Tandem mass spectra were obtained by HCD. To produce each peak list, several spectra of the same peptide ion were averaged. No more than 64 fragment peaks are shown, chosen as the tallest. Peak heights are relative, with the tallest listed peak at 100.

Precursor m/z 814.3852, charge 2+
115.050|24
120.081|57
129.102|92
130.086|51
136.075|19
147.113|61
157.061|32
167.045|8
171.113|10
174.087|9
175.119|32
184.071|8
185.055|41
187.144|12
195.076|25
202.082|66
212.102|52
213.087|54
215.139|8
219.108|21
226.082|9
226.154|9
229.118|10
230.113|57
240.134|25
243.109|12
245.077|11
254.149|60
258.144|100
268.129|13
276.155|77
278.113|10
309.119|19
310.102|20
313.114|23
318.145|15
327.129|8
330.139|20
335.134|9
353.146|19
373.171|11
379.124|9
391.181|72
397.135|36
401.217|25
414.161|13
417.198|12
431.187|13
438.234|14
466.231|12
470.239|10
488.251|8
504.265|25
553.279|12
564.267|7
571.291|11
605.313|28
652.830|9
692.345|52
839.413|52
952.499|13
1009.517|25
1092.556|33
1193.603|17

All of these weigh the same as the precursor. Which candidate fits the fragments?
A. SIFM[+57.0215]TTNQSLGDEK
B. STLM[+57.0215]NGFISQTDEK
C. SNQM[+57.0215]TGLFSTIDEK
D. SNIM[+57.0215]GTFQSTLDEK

Choice C (SNQM[+57.0215]TGLFSTIDEK).

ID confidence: 99%
Peak labels: {"120.081": "imm. F", "129.102": "y1-H2O", "130.086": "y1-NH3", "147.113": "y1", "171.113": "GL internal", "174.087": "a2", "184.071": "b2-H2O", "185.055": "b2-NH3", "187.144": "TI-CO internal", "202.082": "b2", "215.139": "TI internal", "229.118": "ID internal", "243.109": "NQ internal", "245.077": "DE internal", "258.144": "y2-H2O", "276.155": "y2", "313.114": "b3-NH3", "330.139": "b3", "373.171": "y3-H2O", "391.181": "y3", "417.198": "STID internal", "504.265": "y4", "605.313": "y5", "692.345": "y6", "839.413": "y7", "952.499": "y8", "1009.517": "y9", "1092.556": "y10-H2O"}